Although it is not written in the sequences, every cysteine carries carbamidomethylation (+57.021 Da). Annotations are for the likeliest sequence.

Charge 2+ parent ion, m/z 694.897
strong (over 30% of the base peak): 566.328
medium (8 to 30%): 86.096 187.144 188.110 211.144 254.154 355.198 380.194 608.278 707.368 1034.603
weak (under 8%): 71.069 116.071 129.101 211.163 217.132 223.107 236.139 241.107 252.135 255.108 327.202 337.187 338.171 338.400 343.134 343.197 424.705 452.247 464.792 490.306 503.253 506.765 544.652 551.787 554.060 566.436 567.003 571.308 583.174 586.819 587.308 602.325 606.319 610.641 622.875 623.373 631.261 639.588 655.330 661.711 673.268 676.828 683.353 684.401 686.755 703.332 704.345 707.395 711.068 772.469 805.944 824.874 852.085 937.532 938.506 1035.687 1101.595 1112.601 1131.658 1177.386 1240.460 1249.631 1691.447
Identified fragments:
86.096 immonium L/I
252.135 PPG internal
327.202 a4
337.187 b4-H2O
355.198 b4
452.247 b5
566.328 y11++
606.319 b7
622.875 y12++
684.401 y6
937.532 y9
1034.603 y10
1101.595 b12
1131.658 y11
Proposed sequence: GSLPPGPVPEGLIR
P(correct): 0.99
PTMs: none
Formula: C63H105N17O18
Calculated monoisotopic mass: 1387.7823 Da
Share of listed intensity explained: 40%
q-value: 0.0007
Source protein: Glutathione S-transferase omega (GSTO1, A0A5F5PZR1)
Protein's organism: Equus caballus

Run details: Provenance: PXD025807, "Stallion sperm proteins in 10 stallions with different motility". Biological source: Equus caballus. Enzyme: trypsin. Fragmentation method: CID.